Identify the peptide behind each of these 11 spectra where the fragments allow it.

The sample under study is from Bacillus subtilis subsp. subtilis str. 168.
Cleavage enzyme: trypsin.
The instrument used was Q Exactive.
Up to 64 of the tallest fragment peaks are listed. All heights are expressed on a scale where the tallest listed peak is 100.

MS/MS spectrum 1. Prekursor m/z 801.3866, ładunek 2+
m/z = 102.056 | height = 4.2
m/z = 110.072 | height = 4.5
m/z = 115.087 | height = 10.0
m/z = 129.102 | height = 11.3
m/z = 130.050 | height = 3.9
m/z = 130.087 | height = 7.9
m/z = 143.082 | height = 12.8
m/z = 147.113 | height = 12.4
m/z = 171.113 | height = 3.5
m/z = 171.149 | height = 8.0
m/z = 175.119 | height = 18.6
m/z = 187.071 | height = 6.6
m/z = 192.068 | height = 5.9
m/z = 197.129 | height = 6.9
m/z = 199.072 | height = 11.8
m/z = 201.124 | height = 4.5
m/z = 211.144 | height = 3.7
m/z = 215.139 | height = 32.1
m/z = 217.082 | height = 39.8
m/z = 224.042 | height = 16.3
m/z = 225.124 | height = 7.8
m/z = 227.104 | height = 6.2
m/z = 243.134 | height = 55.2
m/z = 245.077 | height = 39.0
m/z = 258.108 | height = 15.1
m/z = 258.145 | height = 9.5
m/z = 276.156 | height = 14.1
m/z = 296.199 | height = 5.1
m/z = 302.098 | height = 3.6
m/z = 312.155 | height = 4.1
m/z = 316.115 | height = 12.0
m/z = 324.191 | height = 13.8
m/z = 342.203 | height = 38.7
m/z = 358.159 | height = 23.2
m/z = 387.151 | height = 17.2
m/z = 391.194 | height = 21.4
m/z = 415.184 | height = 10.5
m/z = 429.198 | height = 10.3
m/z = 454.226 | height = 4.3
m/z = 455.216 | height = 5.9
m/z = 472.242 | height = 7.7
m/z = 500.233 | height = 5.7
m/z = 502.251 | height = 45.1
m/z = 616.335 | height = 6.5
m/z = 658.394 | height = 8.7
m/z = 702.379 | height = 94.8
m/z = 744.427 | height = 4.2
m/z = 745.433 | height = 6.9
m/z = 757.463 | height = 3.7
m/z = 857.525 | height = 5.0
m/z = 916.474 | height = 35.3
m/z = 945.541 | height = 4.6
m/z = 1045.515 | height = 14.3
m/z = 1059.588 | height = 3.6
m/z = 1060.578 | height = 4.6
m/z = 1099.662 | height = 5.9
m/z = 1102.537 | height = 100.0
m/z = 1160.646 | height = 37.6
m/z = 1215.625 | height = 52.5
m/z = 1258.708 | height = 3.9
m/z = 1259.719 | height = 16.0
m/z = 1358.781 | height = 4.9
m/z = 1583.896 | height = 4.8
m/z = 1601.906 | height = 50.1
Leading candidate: none found

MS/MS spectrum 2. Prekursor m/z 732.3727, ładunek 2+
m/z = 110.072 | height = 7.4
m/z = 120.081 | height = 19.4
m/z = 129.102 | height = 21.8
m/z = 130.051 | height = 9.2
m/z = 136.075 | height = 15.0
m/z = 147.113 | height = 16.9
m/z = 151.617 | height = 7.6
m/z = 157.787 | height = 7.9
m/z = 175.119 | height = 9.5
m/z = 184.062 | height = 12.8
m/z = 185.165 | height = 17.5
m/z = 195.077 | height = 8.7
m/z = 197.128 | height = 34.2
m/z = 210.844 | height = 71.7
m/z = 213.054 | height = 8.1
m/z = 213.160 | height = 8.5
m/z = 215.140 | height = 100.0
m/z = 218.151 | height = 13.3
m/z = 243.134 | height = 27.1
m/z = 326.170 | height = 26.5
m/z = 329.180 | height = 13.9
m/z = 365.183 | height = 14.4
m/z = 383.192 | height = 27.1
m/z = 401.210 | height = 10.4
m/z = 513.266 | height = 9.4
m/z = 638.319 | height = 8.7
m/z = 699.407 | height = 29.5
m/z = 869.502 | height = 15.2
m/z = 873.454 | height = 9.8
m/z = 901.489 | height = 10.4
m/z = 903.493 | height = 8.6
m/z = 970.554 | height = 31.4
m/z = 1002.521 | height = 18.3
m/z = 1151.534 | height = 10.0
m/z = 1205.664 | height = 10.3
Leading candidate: unidentified

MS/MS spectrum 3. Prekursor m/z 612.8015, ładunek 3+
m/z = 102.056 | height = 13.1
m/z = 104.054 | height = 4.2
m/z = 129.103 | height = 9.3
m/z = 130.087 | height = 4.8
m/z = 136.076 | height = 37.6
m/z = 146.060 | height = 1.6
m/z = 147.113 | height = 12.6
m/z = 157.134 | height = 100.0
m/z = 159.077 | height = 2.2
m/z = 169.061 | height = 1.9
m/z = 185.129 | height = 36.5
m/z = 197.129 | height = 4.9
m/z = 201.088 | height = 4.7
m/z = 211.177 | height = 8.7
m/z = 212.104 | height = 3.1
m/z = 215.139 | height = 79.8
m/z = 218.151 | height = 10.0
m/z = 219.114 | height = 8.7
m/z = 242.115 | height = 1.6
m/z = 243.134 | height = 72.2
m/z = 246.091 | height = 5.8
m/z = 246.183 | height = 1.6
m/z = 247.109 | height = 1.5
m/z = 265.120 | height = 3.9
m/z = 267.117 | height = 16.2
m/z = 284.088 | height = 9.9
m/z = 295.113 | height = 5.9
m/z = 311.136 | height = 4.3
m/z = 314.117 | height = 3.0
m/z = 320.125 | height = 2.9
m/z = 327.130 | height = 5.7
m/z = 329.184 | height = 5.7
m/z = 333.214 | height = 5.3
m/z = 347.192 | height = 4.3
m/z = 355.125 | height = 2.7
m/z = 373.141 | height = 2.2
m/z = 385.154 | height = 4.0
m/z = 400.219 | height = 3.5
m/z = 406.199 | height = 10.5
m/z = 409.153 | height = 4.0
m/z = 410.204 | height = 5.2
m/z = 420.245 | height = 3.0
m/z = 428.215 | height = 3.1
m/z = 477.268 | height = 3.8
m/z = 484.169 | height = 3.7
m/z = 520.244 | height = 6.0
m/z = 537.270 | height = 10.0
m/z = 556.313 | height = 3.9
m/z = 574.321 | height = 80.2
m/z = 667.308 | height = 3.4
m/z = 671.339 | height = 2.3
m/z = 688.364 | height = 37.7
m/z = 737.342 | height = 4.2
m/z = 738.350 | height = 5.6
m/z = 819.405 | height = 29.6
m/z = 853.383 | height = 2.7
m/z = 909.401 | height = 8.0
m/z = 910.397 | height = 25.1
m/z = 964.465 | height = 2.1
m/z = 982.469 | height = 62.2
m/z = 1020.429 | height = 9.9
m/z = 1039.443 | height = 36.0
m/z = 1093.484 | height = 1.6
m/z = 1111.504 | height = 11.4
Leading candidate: no peptide assigned

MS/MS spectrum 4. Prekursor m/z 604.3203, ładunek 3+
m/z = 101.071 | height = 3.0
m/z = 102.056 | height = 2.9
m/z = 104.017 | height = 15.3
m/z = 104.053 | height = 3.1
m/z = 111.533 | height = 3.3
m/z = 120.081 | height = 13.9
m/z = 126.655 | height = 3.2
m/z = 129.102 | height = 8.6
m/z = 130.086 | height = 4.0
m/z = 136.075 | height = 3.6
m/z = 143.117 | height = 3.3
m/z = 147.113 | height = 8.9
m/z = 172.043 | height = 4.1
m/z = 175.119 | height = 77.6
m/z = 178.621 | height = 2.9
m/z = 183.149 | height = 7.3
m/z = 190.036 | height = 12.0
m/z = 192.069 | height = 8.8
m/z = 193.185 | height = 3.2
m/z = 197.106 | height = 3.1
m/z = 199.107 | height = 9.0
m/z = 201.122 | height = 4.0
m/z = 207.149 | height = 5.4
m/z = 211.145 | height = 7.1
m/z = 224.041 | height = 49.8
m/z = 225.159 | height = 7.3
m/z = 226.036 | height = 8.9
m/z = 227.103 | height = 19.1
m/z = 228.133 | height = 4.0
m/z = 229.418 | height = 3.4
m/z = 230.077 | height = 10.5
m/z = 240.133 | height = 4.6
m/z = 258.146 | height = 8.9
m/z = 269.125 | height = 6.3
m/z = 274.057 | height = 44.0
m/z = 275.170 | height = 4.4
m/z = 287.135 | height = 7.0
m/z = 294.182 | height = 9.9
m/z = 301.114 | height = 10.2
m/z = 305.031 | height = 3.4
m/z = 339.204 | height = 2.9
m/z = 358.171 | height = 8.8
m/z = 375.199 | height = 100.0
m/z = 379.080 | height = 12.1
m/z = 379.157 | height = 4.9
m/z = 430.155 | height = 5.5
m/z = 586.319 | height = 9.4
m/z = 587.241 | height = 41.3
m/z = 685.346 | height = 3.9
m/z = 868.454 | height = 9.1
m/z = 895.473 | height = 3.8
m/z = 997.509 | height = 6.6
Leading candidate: not identified

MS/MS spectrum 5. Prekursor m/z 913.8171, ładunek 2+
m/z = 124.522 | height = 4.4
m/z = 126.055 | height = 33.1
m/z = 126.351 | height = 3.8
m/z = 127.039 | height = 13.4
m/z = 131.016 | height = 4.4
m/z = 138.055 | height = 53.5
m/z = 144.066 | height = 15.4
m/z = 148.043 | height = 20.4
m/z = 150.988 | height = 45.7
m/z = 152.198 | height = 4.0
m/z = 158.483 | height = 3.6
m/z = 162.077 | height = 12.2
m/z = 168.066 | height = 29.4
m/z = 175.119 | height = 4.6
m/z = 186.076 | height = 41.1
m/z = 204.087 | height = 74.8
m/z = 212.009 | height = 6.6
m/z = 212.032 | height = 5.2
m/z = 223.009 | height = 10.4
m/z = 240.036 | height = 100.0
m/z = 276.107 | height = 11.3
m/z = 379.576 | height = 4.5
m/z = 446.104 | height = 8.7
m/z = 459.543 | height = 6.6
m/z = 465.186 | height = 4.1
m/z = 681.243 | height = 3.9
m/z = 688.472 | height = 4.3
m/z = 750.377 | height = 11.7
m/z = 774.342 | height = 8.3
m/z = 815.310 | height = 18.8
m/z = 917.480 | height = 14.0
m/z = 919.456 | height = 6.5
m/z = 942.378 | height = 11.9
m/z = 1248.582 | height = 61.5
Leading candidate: not identified

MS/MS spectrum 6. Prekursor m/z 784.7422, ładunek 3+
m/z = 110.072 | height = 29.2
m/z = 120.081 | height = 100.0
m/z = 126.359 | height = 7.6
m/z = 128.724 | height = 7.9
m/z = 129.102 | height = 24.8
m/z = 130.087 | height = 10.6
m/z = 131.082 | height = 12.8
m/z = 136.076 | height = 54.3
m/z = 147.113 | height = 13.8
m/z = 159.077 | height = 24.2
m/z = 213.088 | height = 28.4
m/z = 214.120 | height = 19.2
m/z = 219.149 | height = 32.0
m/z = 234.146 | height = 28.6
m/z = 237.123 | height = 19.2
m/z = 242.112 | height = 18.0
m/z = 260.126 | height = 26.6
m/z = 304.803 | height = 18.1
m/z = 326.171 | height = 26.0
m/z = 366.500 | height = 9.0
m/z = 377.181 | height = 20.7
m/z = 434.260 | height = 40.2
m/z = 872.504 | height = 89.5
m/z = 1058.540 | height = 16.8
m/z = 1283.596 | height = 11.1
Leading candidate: TGTYFAIEHFDVVPDLITVSK
Certainty: very likely
Calculated monoisotopic mass: 2351.2049 Da
Mass error: -0.1 ppm
Marked peaks:
m/z = 110.072 | height = 29.2 | label = immonium H
m/z = 120.081 | height = 100.0 | label = immonium F
m/z = 126.359 | height = 7.6 | label = none
m/z = 128.724 | height = 7.9 | label = none
m/z = 129.102 | height = 24.8 | label = y1-H2O
m/z = 130.087 | height = 10.6 | label = y1-NH3
m/z = 131.082 | height = 12.8 | label = a2
m/z = 136.076 | height = 54.3 | label = immonium Y
m/z = 147.113 | height = 13.8 | label = y1
m/z = 159.077 | height = 24.2 | label = b2
m/z = 213.088 | height = 28.4 | label = internal PD
m/z = 214.120 | height = 19.2 | label = none
m/z = 219.149 | height = 32.0 | label = none
m/z = 234.146 | height = 28.6 | label = y2
m/z = 237.123 | height = 19.2 | label = none
m/z = 242.112 | height = 18.0 | label = b3-H2O
m/z = 260.126 | height = 26.6 | label = b3
m/z = 304.803 | height = 18.1 | label = none
m/z = 326.171 | height = 26.0 | label = internal PDL
m/z = 366.500 | height = 9.0 | label = none
m/z = 377.181 | height = 20.7 | label = none
m/z = 434.260 | height = 40.2 | label = y4
m/z = 872.504 | height = 89.5 | label = y8
m/z = 1058.540 | height = 16.8 | label = none
m/z = 1283.596 | height = 11.1 | label = none

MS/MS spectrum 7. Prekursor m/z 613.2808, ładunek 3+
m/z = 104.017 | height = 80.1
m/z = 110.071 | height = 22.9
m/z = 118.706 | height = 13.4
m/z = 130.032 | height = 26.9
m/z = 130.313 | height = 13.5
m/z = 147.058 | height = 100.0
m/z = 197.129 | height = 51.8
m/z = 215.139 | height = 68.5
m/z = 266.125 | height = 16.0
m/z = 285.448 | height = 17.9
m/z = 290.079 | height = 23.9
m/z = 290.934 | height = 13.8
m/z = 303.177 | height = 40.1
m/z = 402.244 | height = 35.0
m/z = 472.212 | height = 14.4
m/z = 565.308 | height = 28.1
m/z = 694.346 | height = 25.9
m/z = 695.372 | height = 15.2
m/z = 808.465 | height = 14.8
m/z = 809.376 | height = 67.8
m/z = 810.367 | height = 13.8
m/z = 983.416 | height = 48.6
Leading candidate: unassigned

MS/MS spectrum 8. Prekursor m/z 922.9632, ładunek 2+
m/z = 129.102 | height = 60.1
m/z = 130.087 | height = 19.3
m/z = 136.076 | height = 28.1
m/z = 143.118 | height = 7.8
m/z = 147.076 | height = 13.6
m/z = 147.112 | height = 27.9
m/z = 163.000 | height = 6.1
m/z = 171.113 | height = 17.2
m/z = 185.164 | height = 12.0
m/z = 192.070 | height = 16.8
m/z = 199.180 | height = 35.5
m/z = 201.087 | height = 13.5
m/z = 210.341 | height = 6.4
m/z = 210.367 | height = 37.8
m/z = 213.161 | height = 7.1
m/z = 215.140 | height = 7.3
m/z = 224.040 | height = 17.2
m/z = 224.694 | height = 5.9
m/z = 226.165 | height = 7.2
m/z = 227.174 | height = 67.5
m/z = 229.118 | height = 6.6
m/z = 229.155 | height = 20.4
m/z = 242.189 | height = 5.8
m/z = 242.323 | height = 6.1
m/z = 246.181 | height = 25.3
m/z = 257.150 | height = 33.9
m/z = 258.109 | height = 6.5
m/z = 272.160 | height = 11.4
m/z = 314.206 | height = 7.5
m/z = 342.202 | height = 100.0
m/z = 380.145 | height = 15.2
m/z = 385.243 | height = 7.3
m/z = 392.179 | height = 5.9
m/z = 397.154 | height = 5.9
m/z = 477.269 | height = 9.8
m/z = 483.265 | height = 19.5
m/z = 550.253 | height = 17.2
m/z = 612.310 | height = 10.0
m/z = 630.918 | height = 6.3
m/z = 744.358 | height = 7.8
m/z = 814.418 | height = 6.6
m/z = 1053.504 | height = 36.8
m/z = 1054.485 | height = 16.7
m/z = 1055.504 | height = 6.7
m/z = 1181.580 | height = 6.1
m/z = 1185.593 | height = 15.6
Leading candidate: not identified

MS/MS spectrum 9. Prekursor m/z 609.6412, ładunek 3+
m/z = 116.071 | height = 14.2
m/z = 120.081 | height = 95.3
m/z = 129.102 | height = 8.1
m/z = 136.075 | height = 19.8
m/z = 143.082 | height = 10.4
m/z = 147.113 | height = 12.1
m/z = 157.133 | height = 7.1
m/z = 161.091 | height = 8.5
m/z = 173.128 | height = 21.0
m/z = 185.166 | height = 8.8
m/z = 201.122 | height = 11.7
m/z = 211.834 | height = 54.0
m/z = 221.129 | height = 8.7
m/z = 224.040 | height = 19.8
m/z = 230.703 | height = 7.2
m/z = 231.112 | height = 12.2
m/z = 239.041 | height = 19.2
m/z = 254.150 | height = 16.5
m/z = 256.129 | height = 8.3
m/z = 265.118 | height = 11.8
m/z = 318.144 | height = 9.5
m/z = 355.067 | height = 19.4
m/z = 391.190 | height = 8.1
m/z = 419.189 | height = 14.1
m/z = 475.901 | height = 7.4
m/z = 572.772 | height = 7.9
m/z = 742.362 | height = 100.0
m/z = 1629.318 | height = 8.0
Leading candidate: not identified

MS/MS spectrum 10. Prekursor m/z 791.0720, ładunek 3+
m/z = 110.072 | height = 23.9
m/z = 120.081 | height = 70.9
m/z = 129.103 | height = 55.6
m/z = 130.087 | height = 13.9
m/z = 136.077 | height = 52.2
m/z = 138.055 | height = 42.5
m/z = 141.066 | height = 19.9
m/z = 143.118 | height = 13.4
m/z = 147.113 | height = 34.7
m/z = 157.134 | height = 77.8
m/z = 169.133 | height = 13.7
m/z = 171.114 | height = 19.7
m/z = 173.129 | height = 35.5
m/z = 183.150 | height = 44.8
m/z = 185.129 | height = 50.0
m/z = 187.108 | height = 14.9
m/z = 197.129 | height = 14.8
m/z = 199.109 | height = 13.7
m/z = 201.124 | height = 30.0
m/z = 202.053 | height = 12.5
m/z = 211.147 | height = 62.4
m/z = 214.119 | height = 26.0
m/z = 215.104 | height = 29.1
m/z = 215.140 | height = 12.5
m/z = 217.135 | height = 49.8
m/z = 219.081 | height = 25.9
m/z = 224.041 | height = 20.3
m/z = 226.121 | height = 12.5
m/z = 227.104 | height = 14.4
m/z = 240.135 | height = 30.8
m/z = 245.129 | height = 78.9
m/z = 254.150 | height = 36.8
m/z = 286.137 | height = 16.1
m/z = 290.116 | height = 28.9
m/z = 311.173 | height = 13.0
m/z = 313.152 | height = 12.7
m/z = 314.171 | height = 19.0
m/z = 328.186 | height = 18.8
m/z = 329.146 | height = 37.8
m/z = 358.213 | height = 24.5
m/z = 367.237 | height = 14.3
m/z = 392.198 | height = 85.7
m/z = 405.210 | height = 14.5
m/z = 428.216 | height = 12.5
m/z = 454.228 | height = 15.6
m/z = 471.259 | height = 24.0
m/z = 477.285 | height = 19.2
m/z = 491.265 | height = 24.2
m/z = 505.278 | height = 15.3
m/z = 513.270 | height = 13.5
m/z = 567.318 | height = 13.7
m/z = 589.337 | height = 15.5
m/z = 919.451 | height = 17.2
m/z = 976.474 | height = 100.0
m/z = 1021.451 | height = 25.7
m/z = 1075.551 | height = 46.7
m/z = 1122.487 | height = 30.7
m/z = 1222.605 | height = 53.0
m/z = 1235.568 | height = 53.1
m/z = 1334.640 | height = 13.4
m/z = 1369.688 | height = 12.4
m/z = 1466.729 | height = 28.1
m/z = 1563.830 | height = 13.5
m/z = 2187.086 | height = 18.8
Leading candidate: ALSILTVSDHVLTGEETTAEER
Certainty: toss-up
Marked peaks:
m/z = 110.072 | height = 23.9 | label = immonium H
m/z = 120.081 | height = 70.9 | label = none
m/z = 129.103 | height = 55.6 | label = none
m/z = 130.087 | height = 13.9 | label = none
m/z = 136.077 | height = 52.2 | label = none
m/z = 138.055 | height = 42.5 | label = none
m/z = 141.066 | height = 19.9 | label = none
m/z = 143.118 | height = 13.4 | label = none
m/z = 147.113 | height = 34.7 | label = none
m/z = 157.134 | height = 77.8 | label = a2
m/z = 169.133 | height = 13.7 | label = none
m/z = 171.114 | height = 19.7 | label = none
m/z = 173.129 | height = 35.5 | label = none
m/z = 183.150 | height = 44.8 | label = none
m/z = 185.129 | height = 50.0 | label = b2
m/z = 187.108 | height = 14.9 | label = none
m/z = 197.129 | height = 14.8 | label = none
m/z = 199.109 | height = 13.7 | label = none
m/z = 201.124 | height = 30.0 | label = none
m/z = 202.053 | height = 12.5 | label = none
m/z = 211.147 | height = 62.4 | label = none
m/z = 214.119 | height = 26.0 | label = none
m/z = 215.104 | height = 29.1 | label = none
m/z = 215.140 | height = 12.5 | label = none
m/z = 217.135 | height = 49.8 | label = none
m/z = 219.081 | height = 25.9 | label = none
m/z = 224.041 | height = 20.3 | label = none
m/z = 226.121 | height = 12.5 | label = none
m/z = 227.104 | height = 14.4 | label = none
m/z = 240.135 | height = 30.8 | label = none
m/z = 245.129 | height = 78.9 | label = none
m/z = 254.150 | height = 36.8 | label = b3-H2O
m/z = 286.137 | height = 16.1 | label = none
m/z = 290.116 | height = 28.9 | label = none
m/z = 311.173 | height = 13.0 | label = none
m/z = 313.152 | height = 12.7 | label = none
m/z = 314.171 | height = 19.0 | label = none
m/z = 328.186 | height = 18.8 | label = none
m/z = 329.146 | height = 37.8 | label = none
m/z = 358.213 | height = 24.5 | label = none
m/z = 367.237 | height = 14.3 | label = b4-H2O
m/z = 392.198 | height = 85.7 | label = none
m/z = 405.210 | height = 14.5 | label = none
m/z = 428.216 | height = 12.5 | label = none
m/z = 454.228 | height = 15.6 | label = none
m/z = 471.259 | height = 24.0 | label = none
m/z = 477.285 | height = 19.2 | label = none
m/z = 491.265 | height = 24.2 | label = none
m/z = 505.278 | height = 15.3 | label = none
m/z = 513.270 | height = 13.5 | label = none
m/z = 567.318 | height = 13.7 | label = none
m/z = 589.337 | height = 15.5 | label = none
m/z = 919.451 | height = 17.2 | label = none
m/z = 976.474 | height = 100.0 | label = none
m/z = 1021.451 | height = 25.7 | label = y9
m/z = 1075.551 | height = 46.7 | label = none
m/z = 1122.487 | height = 30.7 | label = y10
m/z = 1222.605 | height = 53.0 | label = none
m/z = 1235.568 | height = 53.1 | label = y11
m/z = 1334.640 | height = 13.4 | label = y12
m/z = 1369.688 | height = 12.4 | label = none
m/z = 1466.729 | height = 28.1 | label = none
m/z = 1563.830 | height = 13.5 | label = none
m/z = 2187.086 | height = 18.8 | label = y20

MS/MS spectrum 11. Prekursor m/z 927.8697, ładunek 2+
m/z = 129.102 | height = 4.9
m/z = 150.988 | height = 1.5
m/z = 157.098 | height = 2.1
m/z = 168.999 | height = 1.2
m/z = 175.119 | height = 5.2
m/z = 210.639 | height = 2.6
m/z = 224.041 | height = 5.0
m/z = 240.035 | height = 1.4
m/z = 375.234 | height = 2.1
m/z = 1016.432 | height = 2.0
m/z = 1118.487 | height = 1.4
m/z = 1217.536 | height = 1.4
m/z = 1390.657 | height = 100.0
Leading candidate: unidentified